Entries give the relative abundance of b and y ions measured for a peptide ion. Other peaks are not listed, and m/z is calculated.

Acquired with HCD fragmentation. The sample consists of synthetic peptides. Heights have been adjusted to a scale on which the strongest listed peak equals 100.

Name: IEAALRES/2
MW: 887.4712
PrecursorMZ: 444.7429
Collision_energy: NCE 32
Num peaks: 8
243.134 24 b2
314.171 3 b3
385.208 2 b4
391.194 5 y3
504.278 10 y4
575.315 19 y5
646.352 100 y6
775.394 55 y7

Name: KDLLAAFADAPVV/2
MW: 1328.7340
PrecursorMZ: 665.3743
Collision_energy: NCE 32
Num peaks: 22
118.086 8 y1
217.155 9 y2
244.129 7 b2
314.207 100 y3
357.213 7 b3
380.224 5 b7++
385.245 9 y4
415.742 7 b8++
470.297 12 b4
473.256 17 b9++
500.271 2 y5
508.774 9 b10++
541.334 18 b5
557.301 3 b11++
571.309 2 y6
612.372 25 b6
718.377 2 y7
759.440 19 b7
830.477 11 b8
945.504 36 b9
1016.541 90 b10
1212.662 6 b12

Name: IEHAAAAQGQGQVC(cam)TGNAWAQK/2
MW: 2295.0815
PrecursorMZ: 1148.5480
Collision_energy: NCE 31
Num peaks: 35
147.113 16 y1
275.171 24 y2
346.208 66 y3
380.193 100 b3
451.230 68 b4
522.267 82 b5
532.288 54 y4
593.304 96 b6
603.325 26 y5
664.341 72 b7
717.368 8 y6
774.389 26 y7
792.400 50 b8
849.421 16 b9
875.437 24 y8
882.908 14 b18++
977.480 24 b10
1027.485 34 y20++
1034.501 10 b11
1035.468 58 y9
1092.006 10 y21++
1134.536 26 y10
1162.560 24 b12
1261.628 22 b13
1262.595 16 y11
1319.616 30 y12
1447.675 6 y13
1504.696 38 y14
1632.755 12 y15
1693.771 12 b17
1703.792 20 y16
1764.808 8 b18
1774.829 20 y17
1845.866 12 y18
1916.903 6 y19

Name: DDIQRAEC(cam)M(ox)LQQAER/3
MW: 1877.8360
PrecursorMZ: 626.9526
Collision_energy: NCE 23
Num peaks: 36
175.119 14 y1
231.061 22 b2
252.132 5 y4++
304.162 12 y2
316.162 12 y5++
344.145 15 b3
372.704 10 y6++
375.199 33 y3
414.696 7 b7++
446.221 10 y7++
472.204 4 b4
494.711 20 b8++
503.257 85 y4
526.237 31 y8++
568.229 78 b9++
590.758 4 y9++
624.771 24 b10++
628.305 11 b5
631.316 100 y5
688.800 25 b11++
699.342 15 b6
704.327 38 y11++
744.400 38 y6
752.830 18 b12++
768.356 92 y12++
788.348 9 b13++
824.898 46 y13++
828.385 35 b7
852.869 2 b14++
882.412 2 y14++
891.435 16 y7
988.415 12 b8
1051.466 9 y8
1135.451 20 b9
1248.535 13 b10
1376.593 2 b11

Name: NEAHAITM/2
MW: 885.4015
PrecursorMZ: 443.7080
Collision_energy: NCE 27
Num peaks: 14
150.058 100 y1
244.093 11 b2
251.106 81 y2
315.130 4 b3
318.659 2 b6++
369.182 4 b7++
435.227 4 y4
452.189 21 b4
523.226 68 b5
572.286 3 y5
636.310 66 b6
643.323 12 y6
737.358 26 b7
772.366 3 y7

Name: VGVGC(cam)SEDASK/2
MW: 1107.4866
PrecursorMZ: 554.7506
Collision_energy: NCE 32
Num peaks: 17
147.113 4 y1
157.097 27 b2
234.145 6 y2
256.166 7 b3
305.182 10 y3
313.187 3 b4
398.661 9 y7++
420.209 8 y4
427.171 4 y8++
476.706 12 y9++
505.216 4 y10++
549.251 5 y5
636.284 24 y6
796.314 18 y7
853.336 100 y8
952.404 12 y9
1009.425 32 y10

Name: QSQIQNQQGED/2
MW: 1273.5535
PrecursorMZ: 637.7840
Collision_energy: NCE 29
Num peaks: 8
216.098 18 b2
344.156 100 b3
448.167 76 y4
457.241 61 b4
585.299 76 b5
690.269 24 y6
699.342 19 b6
827.401 21 b7